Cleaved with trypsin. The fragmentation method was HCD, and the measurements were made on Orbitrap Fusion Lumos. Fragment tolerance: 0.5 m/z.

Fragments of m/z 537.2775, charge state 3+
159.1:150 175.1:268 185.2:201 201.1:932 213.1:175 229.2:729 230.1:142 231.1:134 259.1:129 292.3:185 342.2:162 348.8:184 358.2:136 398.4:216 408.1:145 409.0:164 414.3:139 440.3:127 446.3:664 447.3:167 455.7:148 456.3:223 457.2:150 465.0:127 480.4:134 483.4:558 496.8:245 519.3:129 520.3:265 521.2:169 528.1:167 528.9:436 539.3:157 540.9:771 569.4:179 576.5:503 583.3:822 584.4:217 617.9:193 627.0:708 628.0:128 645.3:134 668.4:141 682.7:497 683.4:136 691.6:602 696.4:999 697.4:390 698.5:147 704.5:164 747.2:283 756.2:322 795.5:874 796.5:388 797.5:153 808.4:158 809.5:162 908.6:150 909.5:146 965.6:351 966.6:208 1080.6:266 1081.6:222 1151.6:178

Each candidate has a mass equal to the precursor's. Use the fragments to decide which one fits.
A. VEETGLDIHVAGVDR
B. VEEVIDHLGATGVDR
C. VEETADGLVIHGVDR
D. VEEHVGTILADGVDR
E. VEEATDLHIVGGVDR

C, VEETADGLVIHGVDR.

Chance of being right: 99%
Marked peaks: {"y1+": 175.1, "a2+": 201.1, "b2+": 229.2, "y5++": 292.3, "y6++": 348.8, "b3+": 358.2, "y7++": 398.4, "y4+": 446.3, "y4+ M+1": 447.3, "y9++": 483.4, "y10++": 540.9, "y11++": 576.5, "y5+": 583.3, "y5+ M+1": 584.4, "y12++": 627.0, "b6+": 645.3, "y13++": 691.6, "y6+": 696.4, "y6+ M+1": 697.4, "y14++": 756.2, "y7+": 795.5, "y7+ M+1": 796.5, "y8+": 908.6, "y9+": 965.6, "y9+ M+1": 966.6, "y10+": 1080.6, "y10+ M+1": 1081.6, "y11+": 1151.6}